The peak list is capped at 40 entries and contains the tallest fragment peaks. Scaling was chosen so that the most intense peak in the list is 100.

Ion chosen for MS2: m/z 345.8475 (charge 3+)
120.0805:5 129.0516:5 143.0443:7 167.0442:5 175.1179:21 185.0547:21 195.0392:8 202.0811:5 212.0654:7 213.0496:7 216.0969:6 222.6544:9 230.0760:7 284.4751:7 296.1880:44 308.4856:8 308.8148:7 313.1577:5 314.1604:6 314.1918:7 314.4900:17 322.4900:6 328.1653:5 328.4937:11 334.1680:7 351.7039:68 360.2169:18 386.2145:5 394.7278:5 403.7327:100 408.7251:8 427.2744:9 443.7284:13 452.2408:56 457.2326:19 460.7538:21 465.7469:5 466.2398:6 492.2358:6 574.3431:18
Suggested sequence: DNSQFLRR (firm, 99%)
Molecular formula: C43H70N16O14; Error: -4.9 ppm; Bonds covered: 6 of 7; Species: Homo sapiens; Neutral mass: 1034.521 Da; Residues whose order the peaks leave open: L6-R7
Assignments:
175.12  y1
222.65  y3++
296.19  y4++
360.22  y5++
403.73  y6++
460.75  y7++
230.08  b2
314.19  y2-NH3
427.27  y3-NH3
574.34  y4-NH3
351.70  y5-NH3++
394.73  y6-H2O++
452.24  y7-NH3++
212.07  b2-H2O
213.05  b2-NH3
202.08  a2
216.10  int(SQ)
120.08  Imm-F

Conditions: The analysed material came from Homo sapiens. Proteins were proteolysed with trypsin. Method used for fragmentation: HCD.